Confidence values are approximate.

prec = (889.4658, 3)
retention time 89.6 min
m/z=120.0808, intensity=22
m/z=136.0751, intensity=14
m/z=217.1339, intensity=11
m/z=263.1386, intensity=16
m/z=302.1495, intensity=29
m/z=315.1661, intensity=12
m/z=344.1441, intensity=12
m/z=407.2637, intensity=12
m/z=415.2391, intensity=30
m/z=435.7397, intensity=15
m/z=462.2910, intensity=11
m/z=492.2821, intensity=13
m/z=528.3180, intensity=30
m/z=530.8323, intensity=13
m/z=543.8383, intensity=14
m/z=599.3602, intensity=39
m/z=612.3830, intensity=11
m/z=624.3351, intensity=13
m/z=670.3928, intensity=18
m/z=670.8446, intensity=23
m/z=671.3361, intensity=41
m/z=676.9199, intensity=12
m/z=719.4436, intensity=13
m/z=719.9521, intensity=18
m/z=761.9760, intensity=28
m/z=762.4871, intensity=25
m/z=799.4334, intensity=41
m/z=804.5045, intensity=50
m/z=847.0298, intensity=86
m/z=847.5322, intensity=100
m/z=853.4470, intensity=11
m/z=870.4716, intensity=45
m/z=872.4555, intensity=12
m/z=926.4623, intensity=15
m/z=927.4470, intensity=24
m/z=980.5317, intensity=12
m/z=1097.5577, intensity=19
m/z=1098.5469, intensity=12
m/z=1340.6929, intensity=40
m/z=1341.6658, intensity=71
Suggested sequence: (+26)-QFLLAAEAIDDIPFGITSNSGVFSK (0.40)
Neutral mass: 2665.376 Da
Fragment assignments:
m/z=120.0808, intensity=22, annotation=immonium F
m/z=136.0751, intensity=14, annotation=?
m/z=217.1339, intensity=11, annotation=?
m/z=263.1386, intensity=16, annotation=?
m/z=302.1495, intensity=29, annotation=b2
m/z=315.1661, intensity=12, annotation=?
m/z=344.1441, intensity=12, annotation=int. IDD
m/z=407.2637, intensity=12, annotation=?
m/z=415.2391, intensity=30, annotation=b3
m/z=435.7397, intensity=15, annotation=?
m/z=462.2910, intensity=11, annotation=?
m/z=492.2821, intensity=13, annotation=?
m/z=528.3180, intensity=30, annotation=b4
m/z=530.8323, intensity=13, annotation=?
m/z=543.8383, intensity=14, annotation=?
m/z=599.3602, intensity=39, annotation=b5
m/z=612.3830, intensity=11, annotation=?
m/z=624.3351, intensity=13, annotation=y6
m/z=670.3928, intensity=18, annotation=b6
m/z=670.8446, intensity=23, annotation=y13^2
m/z=671.3361, intensity=41, annotation=?
m/z=676.9199, intensity=12, annotation=?
m/z=719.4436, intensity=13, annotation=?
m/z=719.9521, intensity=18, annotation=?
m/z=761.9760, intensity=28, annotation=?
m/z=762.4871, intensity=25, annotation=?
m/z=799.4334, intensity=41, annotation=b7
m/z=804.5045, intensity=50, annotation=?
m/z=847.0298, intensity=86, annotation=?
m/z=847.5322, intensity=100, annotation=?
m/z=853.4470, intensity=11, annotation=b8-17
m/z=870.4716, intensity=45, annotation=b8
m/z=872.4555, intensity=12, annotation=?
m/z=926.4623, intensity=15, annotation=y9
m/z=927.4470, intensity=24, annotation=?
m/z=980.5317, intensity=12, annotation=?
m/z=1097.5577, intensity=19, annotation=?
m/z=1098.5469, intensity=12, annotation=?
m/z=1340.6929, intensity=40, annotation=y13
m/z=1341.6658, intensity=71, annotation=?

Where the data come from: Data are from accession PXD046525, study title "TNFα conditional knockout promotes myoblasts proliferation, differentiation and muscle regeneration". The sample originates from Mus musculus. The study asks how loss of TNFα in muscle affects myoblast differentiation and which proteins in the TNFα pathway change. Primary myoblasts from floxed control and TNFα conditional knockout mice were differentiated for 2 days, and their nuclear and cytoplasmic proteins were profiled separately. Protein digestion was performed with trypsin. Spectra from Orbitrap Exploris 480, fragmentation method HCD.